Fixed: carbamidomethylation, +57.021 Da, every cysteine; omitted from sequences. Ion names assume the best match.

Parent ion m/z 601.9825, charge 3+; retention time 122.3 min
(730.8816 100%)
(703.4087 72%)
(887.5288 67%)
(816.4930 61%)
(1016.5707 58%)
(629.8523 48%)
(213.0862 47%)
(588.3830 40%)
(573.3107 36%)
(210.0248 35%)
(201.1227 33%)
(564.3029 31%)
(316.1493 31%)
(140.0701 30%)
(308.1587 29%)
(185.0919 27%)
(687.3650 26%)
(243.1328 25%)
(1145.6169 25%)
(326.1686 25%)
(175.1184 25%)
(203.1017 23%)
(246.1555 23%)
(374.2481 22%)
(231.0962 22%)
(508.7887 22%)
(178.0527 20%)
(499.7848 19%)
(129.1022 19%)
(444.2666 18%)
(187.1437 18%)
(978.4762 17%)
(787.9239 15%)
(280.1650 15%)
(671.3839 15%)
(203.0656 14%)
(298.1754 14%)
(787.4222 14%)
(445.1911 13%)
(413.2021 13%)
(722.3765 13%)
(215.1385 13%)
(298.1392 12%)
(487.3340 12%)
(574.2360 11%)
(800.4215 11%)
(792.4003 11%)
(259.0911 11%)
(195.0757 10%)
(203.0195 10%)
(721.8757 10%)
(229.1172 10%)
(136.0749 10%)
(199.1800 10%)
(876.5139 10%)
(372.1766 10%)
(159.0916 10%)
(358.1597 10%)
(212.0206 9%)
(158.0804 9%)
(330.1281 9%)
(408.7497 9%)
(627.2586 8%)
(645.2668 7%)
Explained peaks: y1 175.1184; y2 246.1555; y3 374.2481; y4 487.3340; y5 588.3830; y6 703.4087; y7 816.4930; y7++ 408.7497; y8 887.5288; y8++ 444.2666; y9 1016.5707; y9++ 508.7887; y10 1145.6169; y10++ 573.3107; y11++ 629.8523; y12++ 687.3650; y13++ 730.8816; y14++ 787.4222; b2 231.0962; y9-H2O++ 499.7848; y10-H2O++ 564.3029; y13-H2O++ 721.8757; b2-H2O 213.0862; b3-H2O 326.1686; b4-H2O 413.2021; a2 203.1017; internal TI-CO 187.1437; internal IS 201.1227; internal SD 203.0656; internal TI 215.1385; internal DL 229.1172; internal LE 243.1328; internal EE 259.0911; internal ISD-H2O 298.1392; internal ISD 316.1493; internal EEA 330.1281; internal DLE 358.1597; internal LEE 372.1766; internal SDLE 445.1911; y13-H2O++ M+1 722.3765; y14++ M+1 787.9239
Candidate peptides:
* ETISDLEEALDTLKAR: 99%
Modified residues: none; Formula: C76H130N20O30; Monoisotopic mass: 1802.9262 Da; Precursor error: -0.3 ppm; Bond coverage: 14 of 15; Species: Pseudomonas aeruginosa; Measured neutral mass: 1802.926 Da

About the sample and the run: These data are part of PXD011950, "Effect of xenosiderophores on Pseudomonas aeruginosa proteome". The sample material stems from Pseudomonas aeruginosa PAO1. The study asks how Pseudomonas aeruginosa changes its proteome when it senses siderophores made by other microbes (xenosiderophores). PAO1 was grown under iron starvation with or without different xenosiderophores, and cell lysates were analysed by shotgun proteomics in biological triplicates. Experimental condition: strain: PAO1; material: cell lysate; medium: iron-starvation medium. Proteolytic enzyme: trypsin. Source instrument: Q Exactive.